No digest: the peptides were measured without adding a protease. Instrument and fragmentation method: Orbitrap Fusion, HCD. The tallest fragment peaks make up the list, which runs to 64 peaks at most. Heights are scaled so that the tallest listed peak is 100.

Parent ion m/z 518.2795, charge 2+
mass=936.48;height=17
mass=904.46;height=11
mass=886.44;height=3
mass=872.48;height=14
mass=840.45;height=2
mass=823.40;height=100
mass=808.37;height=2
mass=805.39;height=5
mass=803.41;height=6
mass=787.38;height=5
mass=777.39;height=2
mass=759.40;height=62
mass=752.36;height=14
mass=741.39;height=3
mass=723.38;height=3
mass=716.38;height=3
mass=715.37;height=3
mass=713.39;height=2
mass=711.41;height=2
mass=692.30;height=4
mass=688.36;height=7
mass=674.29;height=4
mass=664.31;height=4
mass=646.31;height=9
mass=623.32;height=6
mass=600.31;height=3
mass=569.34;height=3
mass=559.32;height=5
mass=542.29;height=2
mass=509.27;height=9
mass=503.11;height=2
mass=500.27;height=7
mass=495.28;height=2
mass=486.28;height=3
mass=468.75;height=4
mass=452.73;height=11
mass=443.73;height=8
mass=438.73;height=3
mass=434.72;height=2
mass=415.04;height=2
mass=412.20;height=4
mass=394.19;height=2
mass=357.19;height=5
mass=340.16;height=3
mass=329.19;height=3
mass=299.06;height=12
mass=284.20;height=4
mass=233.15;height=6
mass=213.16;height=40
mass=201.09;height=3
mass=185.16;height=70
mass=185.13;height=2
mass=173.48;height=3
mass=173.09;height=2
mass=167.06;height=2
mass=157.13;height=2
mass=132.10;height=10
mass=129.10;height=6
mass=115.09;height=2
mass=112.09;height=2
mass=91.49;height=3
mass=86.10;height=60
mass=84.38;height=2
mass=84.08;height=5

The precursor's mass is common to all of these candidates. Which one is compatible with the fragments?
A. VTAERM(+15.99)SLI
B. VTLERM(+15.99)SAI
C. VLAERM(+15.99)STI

C
Matched ions (b and y): 5 for A, 5 for B and 15 for C.

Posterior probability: 99%
What each peak is: 86.10: immonium L/I, 112.09: immonium R-NH3, 132.10: y1, 157.13: internal LA-CO, 173.09: internal AE-CO, 185.13: internal LA, 185.16: a2, 201.09: internal AE, 213.16: b2, 233.15: y2, 284.20: b3, 357.19: internal AER, 412.20: y7++, 443.73: b8-H2O++, 452.73: b8++, 468.75: y8++, 486.28: precursor-CH4SO++, 509.27: precursor-H2O++, 559.32: y5-CH4SO, 569.34: b5, 623.32: y5, 688.36: y6-CH4SO, 716.38: b6, 752.36: y6, 759.40: y7-CH4SO, 803.41: b7, 805.39: y7-H2O, 823.40: y7, 840.45: b8-CH4SO, 872.48: y8-CH4SO, 886.44: b8-H2O, 904.46: b8, 936.48: y8